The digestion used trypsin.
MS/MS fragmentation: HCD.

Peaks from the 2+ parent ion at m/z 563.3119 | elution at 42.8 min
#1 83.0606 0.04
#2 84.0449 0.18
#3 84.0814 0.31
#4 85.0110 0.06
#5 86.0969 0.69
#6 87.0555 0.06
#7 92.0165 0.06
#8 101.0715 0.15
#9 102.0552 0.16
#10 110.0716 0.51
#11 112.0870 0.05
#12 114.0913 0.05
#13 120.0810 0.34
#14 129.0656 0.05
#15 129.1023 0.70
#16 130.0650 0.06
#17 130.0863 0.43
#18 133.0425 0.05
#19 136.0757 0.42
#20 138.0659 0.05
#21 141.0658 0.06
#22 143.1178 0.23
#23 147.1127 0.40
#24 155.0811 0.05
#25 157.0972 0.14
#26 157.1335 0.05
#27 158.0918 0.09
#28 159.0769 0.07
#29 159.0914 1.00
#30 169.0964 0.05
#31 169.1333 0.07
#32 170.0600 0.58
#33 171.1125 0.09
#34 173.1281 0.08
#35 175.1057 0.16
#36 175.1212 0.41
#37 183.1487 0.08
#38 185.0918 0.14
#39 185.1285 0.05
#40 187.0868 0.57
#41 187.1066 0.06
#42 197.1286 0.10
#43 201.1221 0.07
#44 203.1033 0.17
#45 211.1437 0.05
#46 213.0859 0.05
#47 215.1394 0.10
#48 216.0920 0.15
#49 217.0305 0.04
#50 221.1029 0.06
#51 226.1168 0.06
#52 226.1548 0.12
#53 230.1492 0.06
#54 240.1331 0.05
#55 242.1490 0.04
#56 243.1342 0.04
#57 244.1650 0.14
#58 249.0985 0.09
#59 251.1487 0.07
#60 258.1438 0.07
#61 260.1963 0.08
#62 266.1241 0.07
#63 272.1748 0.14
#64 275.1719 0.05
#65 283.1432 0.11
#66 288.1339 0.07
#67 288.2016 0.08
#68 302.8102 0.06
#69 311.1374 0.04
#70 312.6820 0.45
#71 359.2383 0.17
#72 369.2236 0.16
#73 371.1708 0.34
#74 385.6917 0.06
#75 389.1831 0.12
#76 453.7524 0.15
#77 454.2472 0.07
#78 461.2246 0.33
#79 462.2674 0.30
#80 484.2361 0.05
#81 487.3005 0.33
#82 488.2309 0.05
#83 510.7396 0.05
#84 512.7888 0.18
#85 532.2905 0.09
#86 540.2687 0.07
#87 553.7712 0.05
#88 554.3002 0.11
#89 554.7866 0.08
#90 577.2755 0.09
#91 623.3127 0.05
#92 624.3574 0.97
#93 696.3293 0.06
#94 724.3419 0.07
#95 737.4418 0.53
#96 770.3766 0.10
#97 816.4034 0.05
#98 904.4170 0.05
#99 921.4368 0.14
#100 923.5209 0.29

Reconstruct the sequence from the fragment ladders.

The precursor at m/z 563.3119, charge 2+, has a neutral mass of 1124.609 Da.

y ions: C-terminus first, starting mass water plus a proton (19.018):
y1 175.1212: +156.1034 = R
y2 288.2016: +113.0804 = L/I
y3 359.2383: +71.0367 = A
y4 487.3005: +128.0622 = Q
y5 624.3574: +137.0569 = H
y6 737.4418: +113.0844 = L/I
y7 923.5209: +186.0791 = W
Mass difference, last y ion to MH+: 202.10 = maybe A + M, or T + T; order not shown

The b series is read from the N-terminus and starts from a proton (1.007):
b2 203.1033: +202.0960 = maybe A + M, or T + T; order not shown
b3 389.1831: +186.0798 = W

These steps get as far as <202.0960>WLHQALR, leaving the gaps open. Each L may be isoleucine.

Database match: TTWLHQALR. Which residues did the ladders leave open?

- TT: calculated 202.095, observed 202.0960
The whole peptide comes to 1124.609 Da, against 1124.609 measured.

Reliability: 99%
Ions assigned: 175.1212 [y1 +R] | 288.2016 [y2 +L] | 359.2383 [y3 +A] | 487.3005 [y4 +Q] | 624.3574 [y5 +H] | 312.6820 [y5++] | 737.4418 [y6 +L] | 369.2236 [y6++] | 923.5209 [y7 +W] | 462.2674 [y7++] | 512.7888 [y8++ +T] | 203.1033 [b2 +TT] | 389.1831 [b3 +W] | 158.0918 [y1-NH3] | 453.7524 [y7-NH3++] | 185.0918 [b2-H2O] | 371.1708 [b3-H2O] | 175.1057 [a2] | 554.3002 [parent-H2O++] | 157.1335 [internal AL-CO] | 185.1285 [internal AL] | 251.1487 [internal LH] | 266.1241 [internal HQ] | 288.1339 [internal TW] | 84.0449 [imm Q-NH3] | 86.0969 [imm L/I] | 101.0715 [imm Q] | 110.0716 [imm H] | 112.0870 [imm R-NH3] | 159.0914 [imm W]